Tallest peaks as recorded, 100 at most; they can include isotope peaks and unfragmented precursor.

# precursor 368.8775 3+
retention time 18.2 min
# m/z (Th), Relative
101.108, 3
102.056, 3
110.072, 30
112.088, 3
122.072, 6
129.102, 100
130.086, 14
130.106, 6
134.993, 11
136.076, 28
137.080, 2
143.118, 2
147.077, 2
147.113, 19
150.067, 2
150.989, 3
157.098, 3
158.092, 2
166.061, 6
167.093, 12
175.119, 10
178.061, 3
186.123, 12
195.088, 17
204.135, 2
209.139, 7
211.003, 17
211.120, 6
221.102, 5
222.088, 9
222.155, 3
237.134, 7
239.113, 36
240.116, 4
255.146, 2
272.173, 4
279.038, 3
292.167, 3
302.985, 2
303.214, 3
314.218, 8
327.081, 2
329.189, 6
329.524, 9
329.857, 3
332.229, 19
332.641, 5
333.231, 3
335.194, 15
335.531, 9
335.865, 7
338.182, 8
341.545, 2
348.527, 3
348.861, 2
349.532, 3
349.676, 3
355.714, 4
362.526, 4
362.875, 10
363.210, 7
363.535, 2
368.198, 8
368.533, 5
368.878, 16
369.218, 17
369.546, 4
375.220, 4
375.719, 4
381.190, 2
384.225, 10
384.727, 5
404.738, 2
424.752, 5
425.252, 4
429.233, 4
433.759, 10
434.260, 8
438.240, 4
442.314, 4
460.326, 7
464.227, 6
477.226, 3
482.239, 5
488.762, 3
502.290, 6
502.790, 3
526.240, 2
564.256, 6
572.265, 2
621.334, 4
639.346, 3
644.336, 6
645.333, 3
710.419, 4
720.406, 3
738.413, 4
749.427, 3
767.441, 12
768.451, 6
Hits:
- THVGSYKGKK (firm, 99%)
Molecular formula: C49H81N15O14
Calculated mass: 1103.6087 Da
Mass error: +1.7 ppm
Backbone bonds with an ion: 8 of 9
Protein match: G-rich sequence factor 1 (GRSF1, Q12849)
Measured neutral mass: 1103.611 Da
Order not shown by the fragments: G8-K9
Annotated peaks: 129.10 is y1-H2O | 239.11 is b2 | 110.07 is Imm-H | 136.08 is Imm-Y | 332.23 is y3 | 147.11 is y1 | 368.88 is precursor+++ | 335.19 is y9+++ | 130.09 is y1-NH3 | 767.44 is y7 | 384.23 is y7++ | 362.88 is precursor-H2O+++ | 433.76 is y8++ | 335.53 is y9+++ 13C | 338.18 is b3 | 314.22 is y3-H2O | 434.26 is y8++ 13C | 460.33 is y4 | 363.21 is precursor-H2O+++ 13C | 335.87 is y9+++ 13C2 | 502.29 is y9++ | 464.23 is b5-H2O | 211.12 is a2 | 130.11 is y1-H2O 13C | 482.24 is b5 | 221.10 is b2-H2O | 424.75 is y8-H2O++ | 384.73 is y7++ 13C | 375.22 is y7-H2O++ | 710.42 is y6 | 425.25 is y8-H2O++ 13C | 355.71 is y6++ | 442.31 is y4-H2O | 240.12 is b2 13C | 375.72 is y7-H2O++ 13C | 502.79 is y9++ 13C | 749.43 is y7-H2O | 222.16 is y4-NH3++ | 101.11 is Imm-K | 333.23 is y3 13C | 381.19 is int. HVGS | 137.08 is Imm-Y 13C

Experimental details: The sample is from Homo sapiens. Sample conditions: strain: HCC1937; material: cells; extract: HLA class I bound peptides (immunoprecipitation); method: Q Exactive. Fragmentation | HCD.